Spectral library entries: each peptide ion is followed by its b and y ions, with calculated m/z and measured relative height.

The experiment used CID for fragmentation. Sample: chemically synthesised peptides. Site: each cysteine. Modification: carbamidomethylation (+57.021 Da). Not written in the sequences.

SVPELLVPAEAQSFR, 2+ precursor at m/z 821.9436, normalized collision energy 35
453.227 2 y8^2+
526.287 2 b5
537.278 1 y4
608.315 2 y5
639.371 9 b6
728.893 96 y13^2+
737.358 1 y6
738.440 25 b7
905.448 100 y8
906.529 28 b9
1004.516 23 y9
1035.572 2 b10
1117.600 9 y10
1230.684 1 y11

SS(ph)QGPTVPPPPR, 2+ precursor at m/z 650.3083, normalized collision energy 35
369.224 1 y3
440.118 1 b4
466.277 3 y4
523.293 2 y10^2+
563.330 100 y5
662.398 2 y6
737.287 20 b7
860.499 3 y8
917.520 4 y9

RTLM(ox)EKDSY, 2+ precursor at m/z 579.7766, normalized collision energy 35
182.081 22 y1
258.156 7 b2
269.113 32 y2
321.142 2 y5^2+
371.240 7 b3
384.140 2 y3
388.210 5 b6^2+
445.724 78 b7^2+
451.202 100 y7^2+
489.240 93 b8^2+
501.726 7 y8^2+
512.235 12 y4
518.276 24 b4
641.278 5 y5
647.318 24 b5
775.413 27 b6
890.440 12 b7
977.472 7 b8
1002.445 46 y8

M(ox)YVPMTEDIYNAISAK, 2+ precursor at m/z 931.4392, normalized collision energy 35
305.182 2 y3
311.106 10 b2
410.174 33 b3
603.346 2 y6
638.268 1 b5
726.856 15 y13^2+
739.315 1 b6
766.409 3 y7
776.390 10 y14^2+
868.358 2 b7
879.493 2 y8
994.520 4 y9
1096.469 2 b9
1123.563 4 y10
1224.611 5 y11
1259.532 1 b10
1452.704 100 y13
1551.772 3 y14
1557.696 2 b13

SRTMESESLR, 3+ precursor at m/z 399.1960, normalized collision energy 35
175.119 12 y1
188.121 2 y3^2+
244.140 5 b2
252.642 7 y4^2+
288.203 17 y2
296.158 71 y5^2+
303.139 62 b5^2+
345.188 7 b3
346.655 43 b6^2+
360.680 19 y6^2+
375.235 100 y3
411.177 40 b7^2+
454.693 10 b8^2+
476.229 45 b4
504.278 40 y4
511.235 7 b9^2+
554.774 2 y9^2+
591.310 43 y5
605.271 43 b5
692.303 5 b6
720.352 2 y6

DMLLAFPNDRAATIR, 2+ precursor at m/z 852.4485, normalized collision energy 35
247.075 1 b2
360.159 5 b3
460.288 1 y4
473.243 3 b4
507.278 3 y9^2+
531.325 7 y5
544.280 5 b5
580.812 3 y10^2+
616.331 3 y11^2+
672.873 2 y12^2+
687.426 20 y6
691.348 4 b6
708.851 1 b13^2+
729.415 3 y13^2+
788.401 2 b7
794.935 100 y14^2+
1013.549 3 y9
1017.471 1 b9
1160.617 1 y10
1173.572 2 b10
1315.646 2 b12
1416.694 2 b13
1529.778 6 b14

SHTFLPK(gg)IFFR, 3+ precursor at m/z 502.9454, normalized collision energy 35
175.119 2 y1
225.098 5 b2
291.674 2 y4^2+
322.187 10 y2
326.146 1 b3
342.179 1 b6^2+
461.269 100 y6^2+
463.248 17 b7^2+
469.256 34 y3
473.214 5 b4
517.811 4 y7^2+
519.790 3 b8^2+
582.340 33 y4
586.298 44 b5
591.345 2 y8^2+
593.324 3 b9^2+
641.869 9 y9^2+
666.859 2 b10^2+
683.351 3 b6
824.478 2 y5
921.531 3 y6

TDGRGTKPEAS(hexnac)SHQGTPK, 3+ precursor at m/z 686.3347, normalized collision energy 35
244.166 43 y2
430.204 14 b4
471.736 14 b9^2+
507.254 29 b10^2+
530.293 14 y5
667.352 29 y6
671.318 100 y11^2+
716.369 71 b7
754.384 14 y7
907.419 86 b16^2+
942.464 29 b9

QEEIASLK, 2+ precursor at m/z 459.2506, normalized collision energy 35
147.113 6 y1
258.108 6 b2
260.197 21 y2
330.700 5 y6^2+
347.229 57 y3
387.151 2 b3
395.221 11 y7^2+
418.266 100 y4
500.235 1 b4
531.350 15 y5
571.272 2 b5
658.304 6 b6
660.393 19 y6
771.388 5 b7
789.435 2 y7

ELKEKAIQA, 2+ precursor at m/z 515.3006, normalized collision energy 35
218.114 21 y2
243.134 5 b2
330.190 2 y6^2+
331.198 6 y3
350.205 7 b6^2+
371.229 2 b3
394.237 30 y7^2+
402.235 2 y4
406.747 15 b7^2+
450.779 82 y8^2+
470.777 100 b8^2+
500.271 38 b4
530.330 11 y5
628.366 2 b5
659.372 21 y6
699.404 5 b6
787.467 13 y7
812.488 17 b7
940.546 2 b8

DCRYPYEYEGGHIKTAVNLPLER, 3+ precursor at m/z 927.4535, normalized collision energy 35
514.298 27 y4
570.840 7 y10^2+
627.382 13 y5
741.425 40 y6
752.933 40 y14^2+
764.302 80 b12^2+
820.844 40 b13^2+
840.494 33 y7
855.345 7 b6
884.891 40 b14^2+
898.986 33 y16^2+
911.531 47 y8
963.508 13 y17^2+
970.933 13 b16^2+
984.388 20 b7
1012.579 100 y9
1020.468 20 b17^2+
1077.489 20 b18^2+
1093.566 27 y19^2+
1134.031 13 b19^2+
1140.674 93 y10
1147.451 7 b8
1175.097 7 y20^2+
1253.758 27 y11
1276.494 27 b9
1303.621 13 b22^2+
1390.817 27 y12
1527.596 7 b12

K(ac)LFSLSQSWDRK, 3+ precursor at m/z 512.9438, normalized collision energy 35
284.197 8 b2
302.664 1 y4^2+
303.214 6 y2
346.180 2 y5^2+
410.209 1 y6^2+
418.241 2 y3
431.265 5 b3
453.725 6 y7^2+
467.256 2 b8^2+
553.783 8 y9^2+
604.320 3 y4
627.317 100 y10^2+
631.381 2 b5
683.859 8 y11^2+
691.352 6 y5